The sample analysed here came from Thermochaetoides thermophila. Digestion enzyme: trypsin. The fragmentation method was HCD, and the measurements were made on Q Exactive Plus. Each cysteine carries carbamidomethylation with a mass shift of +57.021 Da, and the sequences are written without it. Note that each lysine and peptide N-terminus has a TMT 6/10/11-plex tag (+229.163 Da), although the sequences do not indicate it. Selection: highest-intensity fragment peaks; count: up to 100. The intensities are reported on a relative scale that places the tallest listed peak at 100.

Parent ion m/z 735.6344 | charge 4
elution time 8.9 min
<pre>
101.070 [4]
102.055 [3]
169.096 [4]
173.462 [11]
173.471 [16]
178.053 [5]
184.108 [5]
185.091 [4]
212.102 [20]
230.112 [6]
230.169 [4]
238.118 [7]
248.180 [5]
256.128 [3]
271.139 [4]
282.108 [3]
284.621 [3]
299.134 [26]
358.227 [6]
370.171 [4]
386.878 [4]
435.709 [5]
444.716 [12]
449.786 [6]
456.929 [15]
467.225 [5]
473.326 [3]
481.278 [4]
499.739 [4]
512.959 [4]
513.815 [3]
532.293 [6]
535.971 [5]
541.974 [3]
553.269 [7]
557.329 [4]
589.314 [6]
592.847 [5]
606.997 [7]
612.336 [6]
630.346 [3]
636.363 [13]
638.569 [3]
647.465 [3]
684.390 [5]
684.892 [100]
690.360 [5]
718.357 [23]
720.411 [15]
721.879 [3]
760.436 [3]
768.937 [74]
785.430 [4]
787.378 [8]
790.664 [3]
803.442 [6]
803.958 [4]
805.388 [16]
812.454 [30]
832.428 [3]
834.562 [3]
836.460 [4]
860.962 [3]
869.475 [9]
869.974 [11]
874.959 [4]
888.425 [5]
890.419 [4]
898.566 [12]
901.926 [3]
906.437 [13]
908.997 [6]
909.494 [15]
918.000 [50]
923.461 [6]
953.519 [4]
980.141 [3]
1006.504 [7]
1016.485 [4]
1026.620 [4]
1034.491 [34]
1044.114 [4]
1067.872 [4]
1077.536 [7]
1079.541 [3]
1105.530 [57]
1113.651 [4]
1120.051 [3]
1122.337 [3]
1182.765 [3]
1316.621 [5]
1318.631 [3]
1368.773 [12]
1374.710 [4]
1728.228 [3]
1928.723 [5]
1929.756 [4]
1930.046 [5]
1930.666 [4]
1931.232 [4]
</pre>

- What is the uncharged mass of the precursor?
  2938.508 Da, from (m/z − 1.00728) × 4.

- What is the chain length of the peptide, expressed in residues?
  Residue count: 25.

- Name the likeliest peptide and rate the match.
  QSSGESTQAPNSPAPSASQPATRPK
ID confidence: 0.99

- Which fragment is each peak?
  m/z 684.892: y11 2+
m/z 768.937: y13 2+
m/z 1105.530: b9
m/z 918.000: y16 2+
m/z 1034.491: b8
m/z 812.454: y14 2+
m/z 299.134: int(PNS)
m/z 718.357: b5
m/z 212.102: int(PN)
m/z 805.388: b6
m/z 909.494: y16-NH3 2+
m/z 456.929: y11 3+
m/z 720.411: y12 2+
m/z 636.363: y10 2+
m/z 906.437: b7
m/z 898.566: y6
m/z 1368.773: y11
m/z 869.974: y15 2+ 13C
m/z 869.475: y15 2+
m/z 787.378: b6-H2O
m/z 238.118: int(SPA-H2O)
m/z 1006.504: a8
m/z 1077.536: a9
m/z 532.293: b3
m/z 449.786: y6 2+
m/z 589.314: b4
m/z 230.112: int(TQ)
m/z 803.442: y14-H2O 2+
m/z 358.227: b1
m/z 612.336: y16 3+
m/z 908.997: y16-H2O 2+
m/z 592.847: y9 2+
m/z 888.425: b7-H2O
m/z 184.108: int(PN-CO)
m/z 690.360: a5
m/z 467.225: int(PNSPA)
m/z 1316.621: b11
m/z 101.070: imm(Q)
m/z 557.329: y8 2+
m/z 1113.651: y8
m/z 230.169: intact tag
m/z 953.519: y17 2+
m/z 1016.485: b8-H2O
m/z 512.959: y13 3+
m/z 169.096: int(AP)
m/z 185.091: int(SP)
m/z 1026.620: y7
m/z 370.171: int(APNS)
m/z 473.326: y2
m/z 860.962: y15-NH3 2+
m/z 256.128: int(SPA)
m/z 541.974: y14 3+
m/z 102.055: imm(E)
m/z 513.815: y7 2+
m/z 832.428: y23 3+